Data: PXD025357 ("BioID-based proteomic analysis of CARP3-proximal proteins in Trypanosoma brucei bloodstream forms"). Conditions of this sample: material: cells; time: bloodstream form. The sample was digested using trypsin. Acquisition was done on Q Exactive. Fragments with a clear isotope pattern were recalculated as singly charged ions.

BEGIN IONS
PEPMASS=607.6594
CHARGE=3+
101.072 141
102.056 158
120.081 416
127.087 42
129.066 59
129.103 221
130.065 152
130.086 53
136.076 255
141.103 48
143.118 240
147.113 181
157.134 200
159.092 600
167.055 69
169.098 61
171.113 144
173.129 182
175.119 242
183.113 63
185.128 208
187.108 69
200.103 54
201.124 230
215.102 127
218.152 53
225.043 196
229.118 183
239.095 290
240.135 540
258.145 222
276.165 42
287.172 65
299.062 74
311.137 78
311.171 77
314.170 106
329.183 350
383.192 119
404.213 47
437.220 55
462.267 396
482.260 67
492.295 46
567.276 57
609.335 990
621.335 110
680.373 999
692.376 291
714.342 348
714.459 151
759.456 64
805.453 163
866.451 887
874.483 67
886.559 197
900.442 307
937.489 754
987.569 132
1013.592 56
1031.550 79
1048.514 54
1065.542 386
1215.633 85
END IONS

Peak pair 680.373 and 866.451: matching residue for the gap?
The gap is 186.078, which matches tryptophan (W), residue mass 186.079.

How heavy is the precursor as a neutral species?
1819.956 Da. Working: subtract the proton mass 1.00728 from the m/z, then multiply by 3.

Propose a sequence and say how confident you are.
- GTVAIGSGLQAWAFSVTR | near certain, 99%

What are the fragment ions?
680.37 is y6 | 609.34 is y5 | 866.45 is y7 | 937.49 is y8 | 159.09 is immonium W | 240.14 is b3-18 | 120.08 is immonium F | 462.27 is y4 | 1065.54 is y9 | 329.18 is b4 | 175.12 is y1 | 143.12 is int(VA-28) | 201.12 is int(TV) | 258.15 is b3 | 185.13 is int(AI) | 157.13 is int(AI-28) | 173.13 is int(TV-28) | 171.11 is int(VA) | 101.07 is immonium Q | 311.17 is b4-18 | 187.11 is int(SV) | 183.11 is int(TV-18) | 169.10 is int(SV-18) | 1048.51 is y9-17 | 200.10 is int(QA) | 276.17 is y2